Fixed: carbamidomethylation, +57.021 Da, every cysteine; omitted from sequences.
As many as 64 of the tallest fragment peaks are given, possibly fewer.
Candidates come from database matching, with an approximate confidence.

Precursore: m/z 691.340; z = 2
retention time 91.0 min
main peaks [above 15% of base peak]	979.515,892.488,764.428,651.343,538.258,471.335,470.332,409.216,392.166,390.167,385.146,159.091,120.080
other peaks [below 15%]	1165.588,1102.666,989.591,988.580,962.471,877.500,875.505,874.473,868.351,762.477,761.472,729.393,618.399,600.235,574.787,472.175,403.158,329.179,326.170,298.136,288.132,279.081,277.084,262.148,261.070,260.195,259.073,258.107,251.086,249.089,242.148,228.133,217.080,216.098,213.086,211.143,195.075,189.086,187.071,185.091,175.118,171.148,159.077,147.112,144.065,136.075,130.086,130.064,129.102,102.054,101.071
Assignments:
imm. Q 101.071
imm. E 102.054
imm. F 120.080
imm. W 159.091
y(1) 175.118
a(2) 189.086
int SQ 216.098
b(2) 217.080
int QL 242.148
y(2) 262.148
int TW 288.132
y(5)++ 326.170
int SQL 329.179
b(3)-H2O 385.146
b(3) 403.158
y(3) 409.216
b(4)-H2O 472.175
y(4) 538.258
y(9)-NH3++ 574.787
b(5)-H2O 600.235
y(5) 651.343
y(6) 764.428
y(7)-H2O 874.473
y(7) 892.488
y(8) 979.515
y(9) 1165.588
Peptide call: DTWSQLLEFSR
Posterior probability: 99%
Formula: C62H92N16O20
Theoretical neutral mass: 1380.6674 Da
Matched intensity: 61%
Backbone bonds with an ion: 9 of 10
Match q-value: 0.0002
Measured neutral mass: 1380.665 Da

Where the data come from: Sample organism: Marchantia polymorpha. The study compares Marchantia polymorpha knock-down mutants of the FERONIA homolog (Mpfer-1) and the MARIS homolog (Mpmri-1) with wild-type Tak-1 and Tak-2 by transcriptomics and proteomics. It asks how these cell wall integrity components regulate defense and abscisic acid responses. Experimental condition: run type: fraction series; material: thallus with rhizoids; pooled conditions: Tak-1, Tak-2, Mpfer-1, Mpmri-1; extract: strong cation exchange fractionation; fraction: SCX fraction 6. Protease used: trypsin. Precursors were fragmented using HCD; instrument: Q Exactive Plus.